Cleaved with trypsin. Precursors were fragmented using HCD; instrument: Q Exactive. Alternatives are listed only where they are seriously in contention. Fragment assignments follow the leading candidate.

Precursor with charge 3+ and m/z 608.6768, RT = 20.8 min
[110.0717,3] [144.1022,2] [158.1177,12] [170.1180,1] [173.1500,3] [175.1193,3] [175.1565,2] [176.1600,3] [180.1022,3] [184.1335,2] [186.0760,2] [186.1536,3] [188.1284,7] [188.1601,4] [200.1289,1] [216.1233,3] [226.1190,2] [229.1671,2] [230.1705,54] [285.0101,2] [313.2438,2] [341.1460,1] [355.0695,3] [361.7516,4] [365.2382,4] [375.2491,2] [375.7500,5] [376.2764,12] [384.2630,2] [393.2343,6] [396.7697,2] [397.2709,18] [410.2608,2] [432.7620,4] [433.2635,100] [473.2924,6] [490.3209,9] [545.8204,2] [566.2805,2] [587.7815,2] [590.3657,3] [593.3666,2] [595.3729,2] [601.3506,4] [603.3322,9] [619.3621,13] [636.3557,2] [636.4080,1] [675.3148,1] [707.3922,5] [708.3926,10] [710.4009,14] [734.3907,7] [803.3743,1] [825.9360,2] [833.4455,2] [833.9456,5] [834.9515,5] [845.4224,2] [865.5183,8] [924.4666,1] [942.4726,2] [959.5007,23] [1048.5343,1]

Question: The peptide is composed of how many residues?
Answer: 9 residues in total.

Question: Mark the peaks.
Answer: {"y1": 376.2764, "y2": 490.3209, "y3": 619.3621, "y4": 734.3907, "y6": 959.5007, "b1": 393.2343, "b2(2+)": 375.7500, "b3": 865.5183, "b3(2+)": 433.2635, "b5(2+)": 545.8204, "b6(2+)": 603.3322, "y2-NH3": 473.2924, "y3-H2O": 601.3506, "y5-NH3": 845.4224, "y6-NH3": 942.4726, "y8-H2O(2+)": 707.3922, "a1": 365.2382, "internal PQ": 226.1190, "internal DPQ": 341.1460, "tag ion": 230.1705}

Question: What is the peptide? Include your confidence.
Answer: [TMT6plex]-YK[TMT6plex]DPQDENK[TMT6plex]
Confidence: confident, 99%

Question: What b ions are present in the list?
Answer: b1, b2, b3, b5 and b6.

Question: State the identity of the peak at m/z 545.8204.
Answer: Assignment for m/z 545.8204: b5(2+), i.e. the first 5 residues (YKDPQ), charge 2+.